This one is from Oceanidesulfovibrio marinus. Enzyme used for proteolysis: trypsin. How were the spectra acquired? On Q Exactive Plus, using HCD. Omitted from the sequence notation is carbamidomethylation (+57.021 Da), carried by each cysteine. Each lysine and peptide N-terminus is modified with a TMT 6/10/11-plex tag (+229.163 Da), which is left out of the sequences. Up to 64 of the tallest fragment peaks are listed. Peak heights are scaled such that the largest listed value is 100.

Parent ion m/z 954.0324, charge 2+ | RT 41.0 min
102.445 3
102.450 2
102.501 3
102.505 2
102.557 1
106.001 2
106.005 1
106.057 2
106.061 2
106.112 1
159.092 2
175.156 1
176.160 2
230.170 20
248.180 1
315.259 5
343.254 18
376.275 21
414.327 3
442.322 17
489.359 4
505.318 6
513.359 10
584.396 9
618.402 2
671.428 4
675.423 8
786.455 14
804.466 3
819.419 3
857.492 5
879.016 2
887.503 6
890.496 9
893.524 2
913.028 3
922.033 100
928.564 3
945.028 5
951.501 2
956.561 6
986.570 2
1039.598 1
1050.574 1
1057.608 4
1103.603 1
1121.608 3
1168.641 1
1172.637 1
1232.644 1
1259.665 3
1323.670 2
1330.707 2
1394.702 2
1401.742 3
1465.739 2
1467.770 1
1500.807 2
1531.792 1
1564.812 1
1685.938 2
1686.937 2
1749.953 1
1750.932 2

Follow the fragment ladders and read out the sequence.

For the precursor at m/z 954.0324 in charge state 2+, the neutral mass is 1906.050 Da.

y fragments, read from the C-terminus, starting with one water and one proton (19.018):
y1 376.275: +357.257 = K(+229.16)
y2 505.318: +129.043 = E
y3 618.402: +113.084 = L/I
y4 675.423: +57.021 = G
y5 804.466: +129.043 = E
y6 951.501: +147.035 = M(+15.99)
y7 1050.574: +99.073 = V
y8 1121.608: +71.034 = A
y10 1323.670: +202.062 = a gap, perhaps A + M, or D + S
y11 1394.702: +71.032 = A
y12 1465.739: +71.037 = A
y13 1564.812: +99.073 = V
End of the y ladder to MH+: 342.25 = L/I with the terminal +229.16

b ladder (N-terminus first), start = proton (1.007):
b1 343.254: +342.247 = L/I with the terminal +229.16
b2 442.322: +99.068 = V
b3 513.359: +71.037 = A
b4 584.396: +71.037 = A
b5 671.428: +87.032 = S
b6 786.455: +115.027 = D
b7 857.492: +71.037 = A
b8 956.561: +99.069 = V
b9 1103.603: +147.042 = M(+15.99)
b10 1232.644: +129.041 = E
b(n) 1531.792: +299.148 = a gap, perhaps L/I + W
Remaining mass between the last b ion and MH+ - H2O: 357.25 = K(+229.16)

LVAASDAVM[Oxidation]EGLEK is the matched peptide, and its calculated mass is 1906.049 Da. The ladders do not distinguish L from I.

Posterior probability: 0.99
Peaks accounted for:
mz,ion
230.17,cleaved tag
315.26,a1
343.25,b1
376.28,y1
414.33,a2
442.32,b2
505.32,y2
513.36,b3
584.40,b4
618.40,y3
671.43,b5
675.42,y4
786.46,b6
804.47,y5
857.49,b7
887.50,y6-64
922.03,prec-64^2+
928.56,a8
945.03,prec-18^2+
951.50,y6
956.56,b8
986.57,y7-64
1039.60,b9-64
1050.57,y7
1057.61,y8-64
1103.60,b9
1121.61,y8
1168.64,b10-64
1172.64,y9-64
1232.64,b10
1259.67,y10-64
1323.67,y10
1330.71,y11-64
1394.70,y11
1401.74,y12-64
1465.74,y12
1500.81,y13-64
1531.79,b13
1564.81,y13